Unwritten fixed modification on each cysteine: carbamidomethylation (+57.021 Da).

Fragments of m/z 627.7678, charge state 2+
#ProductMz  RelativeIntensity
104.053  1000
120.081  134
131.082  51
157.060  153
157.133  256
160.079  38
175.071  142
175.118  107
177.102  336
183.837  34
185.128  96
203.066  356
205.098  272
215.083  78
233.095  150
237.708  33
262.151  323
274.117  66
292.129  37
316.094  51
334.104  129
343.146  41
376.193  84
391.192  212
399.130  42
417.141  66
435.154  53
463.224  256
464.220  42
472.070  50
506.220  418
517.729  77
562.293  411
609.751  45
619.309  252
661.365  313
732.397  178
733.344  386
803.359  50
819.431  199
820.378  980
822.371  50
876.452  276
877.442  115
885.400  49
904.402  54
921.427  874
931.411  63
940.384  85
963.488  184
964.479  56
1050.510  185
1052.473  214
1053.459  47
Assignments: 104.053 (imm. M) | 820.378 (y_7) | 921.427 (y_8) | 506.220 (y_4) | 733.344 (y_6) | 203.066 (b_2) | 262.151 (y_2) | 619.309 (y_5) | 1052.473 (y_9) | 391.192 (y_3) | 233.095 (internal MT) | 175.071 (a_2) | 334.104 (b_3) | 175.118 (y_1) | 215.083 (internal MT-H2O) | 517.729 (y_9-H2O^2+) | 417.141 (b_4-H2O) | 904.402 (y_8-NH3) | 435.154 (b_4) | 316.094 (b_3-H2O) | 803.359 (y_7-NH3)
Interpretation: SDMTSNLDESR (99%)
Mass error: +1.3 ppm | Bonds covered: 9 of 10 | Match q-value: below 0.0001 | Protein: 3-oxoacyl-(Acyl-carrier-protein) reductase (BATR1942_00935, A0ABM5LTX5) | Location: 183-193 | Organism: Bacillus atrophaeus | Observed mass: 1253.521 Da | Order taken from the database: S1-D2

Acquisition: The sample was prepared from Bacillus atrophaeus ATCC 9372. Sample conditions: strain: ATCC 9372; material: spores; extract: SDS-PAGE single band, trypsin digest. Cleavage enzyme: trypsin. Instrument = Q Exactive HF.